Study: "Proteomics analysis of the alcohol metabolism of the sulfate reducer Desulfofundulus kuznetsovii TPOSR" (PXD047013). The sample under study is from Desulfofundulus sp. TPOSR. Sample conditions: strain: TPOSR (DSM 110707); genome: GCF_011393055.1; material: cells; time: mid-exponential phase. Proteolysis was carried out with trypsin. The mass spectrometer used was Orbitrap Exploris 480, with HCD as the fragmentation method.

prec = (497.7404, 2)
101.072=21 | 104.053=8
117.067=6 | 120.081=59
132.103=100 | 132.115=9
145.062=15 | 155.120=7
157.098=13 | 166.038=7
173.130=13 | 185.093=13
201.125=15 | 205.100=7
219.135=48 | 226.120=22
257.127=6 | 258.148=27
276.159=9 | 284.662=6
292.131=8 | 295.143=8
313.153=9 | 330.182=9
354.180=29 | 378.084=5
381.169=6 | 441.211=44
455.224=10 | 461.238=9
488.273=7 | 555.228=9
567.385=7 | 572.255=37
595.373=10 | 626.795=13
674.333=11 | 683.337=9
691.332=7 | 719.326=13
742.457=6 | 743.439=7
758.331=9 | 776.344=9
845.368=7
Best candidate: SPQQMFGSL (0.99)
Elemental formula: C43H67N11O14S; Error: +7.3 ppm; Explained intensity: 79%; Bond coverage: 7 of 8; Precursor neutral mass: 993.466 Da; Termini: one end was not made by the enzyme; Order not shown by the fragments: S1-P2
Ions assigned:
m/z 101.072: imm Q
m/z 104.053: imm M
m/z 117.067: internal GS-CO
m/z 120.081: imm F
m/z 132.103: y(1)
m/z 145.062: internal GS
m/z 157.098: a(2)
m/z 185.093: b(2)
m/z 201.125: y(2)-H2O
m/z 205.100: internal FG
m/z 219.135: y(2)
m/z 226.120: internal PQ
m/z 257.127: internal QQ
m/z 258.148: y(3)-H2O
m/z 276.159: y(3)
m/z 292.131: internal FGS
m/z 295.143: b(3)-H2O
m/z 313.153: b(3)
m/z 354.180: internal PQQ
m/z 441.211: b(4)
m/z 555.228: b(5)-NH3
m/z 572.255: b(5)
m/z 691.332: a(6)
m/z 719.326: b(6)
m/z 758.331: b(7)-H2O
m/z 776.344: b(7)
m/z 845.368: b(8)-H2O